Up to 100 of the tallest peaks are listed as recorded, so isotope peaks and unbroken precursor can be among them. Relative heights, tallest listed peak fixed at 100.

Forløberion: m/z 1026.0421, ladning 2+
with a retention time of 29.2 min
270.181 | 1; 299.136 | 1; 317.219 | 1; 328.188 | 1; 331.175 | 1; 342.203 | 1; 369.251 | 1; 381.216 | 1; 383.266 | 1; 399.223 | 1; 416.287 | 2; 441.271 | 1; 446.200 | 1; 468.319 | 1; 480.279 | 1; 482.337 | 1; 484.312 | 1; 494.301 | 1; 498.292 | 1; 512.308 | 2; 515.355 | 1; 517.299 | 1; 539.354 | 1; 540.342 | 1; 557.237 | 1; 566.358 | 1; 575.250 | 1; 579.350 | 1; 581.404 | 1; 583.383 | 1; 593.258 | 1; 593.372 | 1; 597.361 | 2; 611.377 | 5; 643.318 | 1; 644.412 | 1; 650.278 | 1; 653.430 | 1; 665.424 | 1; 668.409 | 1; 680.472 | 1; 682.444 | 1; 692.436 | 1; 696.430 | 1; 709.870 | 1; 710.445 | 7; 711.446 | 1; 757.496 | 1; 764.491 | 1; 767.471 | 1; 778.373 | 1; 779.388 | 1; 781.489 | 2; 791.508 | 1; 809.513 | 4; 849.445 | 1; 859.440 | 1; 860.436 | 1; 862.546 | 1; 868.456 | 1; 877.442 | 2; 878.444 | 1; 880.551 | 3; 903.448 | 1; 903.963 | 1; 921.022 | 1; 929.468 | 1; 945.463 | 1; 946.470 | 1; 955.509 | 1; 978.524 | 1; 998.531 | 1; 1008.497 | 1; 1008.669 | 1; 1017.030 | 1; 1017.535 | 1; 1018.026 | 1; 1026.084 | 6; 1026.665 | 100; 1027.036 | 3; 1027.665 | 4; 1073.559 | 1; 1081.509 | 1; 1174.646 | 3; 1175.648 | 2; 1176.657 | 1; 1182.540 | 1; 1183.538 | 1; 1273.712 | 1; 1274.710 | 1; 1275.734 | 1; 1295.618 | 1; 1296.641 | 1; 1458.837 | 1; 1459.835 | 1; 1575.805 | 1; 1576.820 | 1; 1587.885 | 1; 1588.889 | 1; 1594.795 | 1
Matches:
1. GGTTFEGKVPVFNTVAEAVK 90%
Mods: none
Chemical formula: C93H147N23O29
Intensity explained: 9%
Taxon: Myxococcus xanthus
Assigned peaks: 299.136 b4-18, 317.219 y3, 446.200 b5-18, 517.299 y5, 575.250 b6-18, 593.258 b6, 650.278 b7, 778.373 b8, 849.445 a9, 859.440 b9-18, 860.436 b9-18 13C, 877.442 b9, 878.444 b9 13C, 903.448 b18(2+), 978.524 y9, 1017.030 precursor-18(2+), 1017.535 precursor-17(2+), 1073.559 b11, 1174.646 y11, 1175.648 y11 13C, 1176.657 y11 13C2, 1273.712 y12, 1274.710 y12 13C, 1458.837 y14, 1459.835 y14 13C, 1587.885 y15, 1588.889 y15 13C

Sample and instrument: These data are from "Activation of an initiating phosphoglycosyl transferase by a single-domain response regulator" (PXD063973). The specimen is from Myxococcus xanthus DK 1622. Experimental condition: strain: DK1622 background; material: cells. Enzyme: trypsin. Precursors were fragmented using HCD; instrument: Orbitrap Exploris 480.